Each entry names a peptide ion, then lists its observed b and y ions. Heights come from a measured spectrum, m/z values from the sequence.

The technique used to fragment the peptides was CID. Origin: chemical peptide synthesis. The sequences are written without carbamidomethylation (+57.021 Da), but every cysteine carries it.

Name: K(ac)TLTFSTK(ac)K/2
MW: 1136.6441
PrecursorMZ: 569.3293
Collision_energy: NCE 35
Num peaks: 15
272.160 30 b2
317.218 5 y2
385.245 24 b3
418.266 10 y3
484.277 2 y8^2
486.292 15 b4
505.298 34 y4
633.361 7 b5
652.366 43 y5
720.393 2 b6
753.414 70 y6
821.440 1 b7
866.498 100 y7
967.546 11 y8
991.546 5 b8

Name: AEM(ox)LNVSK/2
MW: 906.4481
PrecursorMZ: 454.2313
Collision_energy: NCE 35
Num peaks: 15
147.113 4 y1
201.087 29 b2
234.145 16 y2
333.213 8 y3
348.122 12 b3
354.191 20 y6^2
418.713 11 y7^2
447.256 18 y4
461.206 2 b4
560.340 29 y5
575.249 4 b5
674.318 10 b6
707.376 100 y6
761.350 5 b7
836.418 1 y7

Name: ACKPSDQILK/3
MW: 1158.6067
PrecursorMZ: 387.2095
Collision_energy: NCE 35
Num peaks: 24
130.602 5 y2^2
147.113 11 y1
232.075 20 b2
251.173 1 y4^2
260.197 11 y2
272.631 5 b5^2
308.687 2 y5^2
330.145 19 b6^2
360.170 3 b3
373.281 17 y3
394.174 3 b7^2
400.729 13 y7^2
450.716 9 b8^2
457.223 10 b4
464.777 100 y8^2
501.340 15 y4
507.258 4 b9^2
544.792 93 y9^2
616.366 4 y5
659.282 3 b6
703.398 2 y6
787.340 4 b7
800.451 15 y7
900.424 5 b8

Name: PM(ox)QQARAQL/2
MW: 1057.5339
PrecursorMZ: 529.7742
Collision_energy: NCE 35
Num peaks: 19
245.095 24 b2
260.160 3 y2
331.198 5 y3
364.679 8 b6^2
373.154 9 b3
400.198 5 b7^2
407.730 3 y7^2
464.227 100 b8^2
481.248 9 y8^2
487.299 17 y4
501.213 9 b4
558.336 17 y5
572.250 5 b5
686.394 19 y6
728.351 14 b6
799.388 9 b7
814.453 54 y7
927.447 1 b8
961.488 4 y8

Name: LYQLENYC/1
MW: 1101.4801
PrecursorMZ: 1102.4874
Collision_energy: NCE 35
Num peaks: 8
405.213 5 b3
518.297 1 b4
585.197 6 y4
647.340 16 b5
698.281 15 y5
761.383 16 b6
826.340 16 y6
924.446 100 b7

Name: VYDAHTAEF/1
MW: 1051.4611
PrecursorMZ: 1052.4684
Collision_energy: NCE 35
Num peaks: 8
586.262 21 b5
604.273 11 y5
675.310 12 y6
687.310 27 b6
758.347 38 b7
790.337 7 y7
887.389 100 b8
953.400 2 y8

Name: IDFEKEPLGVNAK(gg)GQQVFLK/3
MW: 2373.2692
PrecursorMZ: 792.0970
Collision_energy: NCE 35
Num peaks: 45
229.118 2 b2
260.197 5 y2
376.187 4 b3
407.265 23 y3
410.240 2 y7^2
430.213 1 b7^2
486.755 2 b8^2
505.229 10 b4
506.334 14 y4
515.266 2 b9^2
531.309 13 y8^2
564.800 3 b10^2
566.827 20 y9^2
621.822 4 b11^2
623.849 20 y10^2
633.324 9 b5
634.392 17 y5
657.340 12 b12^2
673.383 10 y11^2
701.894 17 y12^2
758.436 2 y13^2
762.367 39 b6
778.409 13 b13^2
806.962 16 y14^2
819.472 100 y7
859.420 2 b7
870.949 3 b15^2
871.483 21 y15^2
934.979 2 b16^2
935.531 35 y16^2
972.504 16 b8
984.513 4 b17^2
1000.052 19 y17^2
1029.525 9 b9
1058.047 5 b18^2
1061.610 26 y8
1073.586 22 y18^2
1114.589 18 b19^2
1128.594 33 b10
1131.100 8 y19^2
1132.647 13 y9
1242.636 9 b11
1246.690 10 y10
1313.674 6 b12
1402.780 2 y12